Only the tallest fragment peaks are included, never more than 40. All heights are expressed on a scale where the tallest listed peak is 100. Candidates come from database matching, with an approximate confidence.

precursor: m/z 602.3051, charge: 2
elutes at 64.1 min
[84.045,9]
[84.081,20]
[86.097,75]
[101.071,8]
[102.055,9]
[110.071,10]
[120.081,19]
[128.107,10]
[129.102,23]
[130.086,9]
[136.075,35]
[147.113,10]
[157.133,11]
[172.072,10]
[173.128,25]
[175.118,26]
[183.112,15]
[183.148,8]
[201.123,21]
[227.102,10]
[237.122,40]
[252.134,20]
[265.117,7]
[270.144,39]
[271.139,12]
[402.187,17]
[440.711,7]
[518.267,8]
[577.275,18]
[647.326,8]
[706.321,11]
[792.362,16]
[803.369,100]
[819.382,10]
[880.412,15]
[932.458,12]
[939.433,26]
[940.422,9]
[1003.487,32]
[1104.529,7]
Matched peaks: {"immonium E-H2O": 84.05, "immonium L/I": 86.10, "immonium E": 102.06, "a(2)": 173.13, "y(1)": 175.12, "b(2)-H2O": 183.11, "b(2)": 201.12, "int(PE)": 227.10, "b(3)-H2O": 270.14, "y(6)++": 402.19, "y(4)": 577.28, "y(5)": 706.32, "y(6)": 803.37, "y(8)": 1003.49, "y(9)": 1104.53}
Proposed sequence: VTSLPEIC(cam)ER - 0.99
Theoretical neutral mass: 1202.5965 Da | Share of listed intensity explained: 53% | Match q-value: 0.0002 | Protein's organism: Mytilus edulis | Order taken from the database: S3-L4, I7-E9

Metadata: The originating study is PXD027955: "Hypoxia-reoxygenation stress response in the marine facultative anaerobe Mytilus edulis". Taxonomy: Mytilus edulis. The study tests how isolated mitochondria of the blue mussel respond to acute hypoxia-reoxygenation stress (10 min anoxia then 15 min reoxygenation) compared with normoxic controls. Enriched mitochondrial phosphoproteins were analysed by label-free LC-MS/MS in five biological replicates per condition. Sample conditions: material: digestive gland mitochondria; extract: phosphoprotein enrichment; treatment: hypoxia-reoxygenation (10 min anoxia, 15 min reoxygenation). Protease used: trypsin. The instrument used was Q Exactive.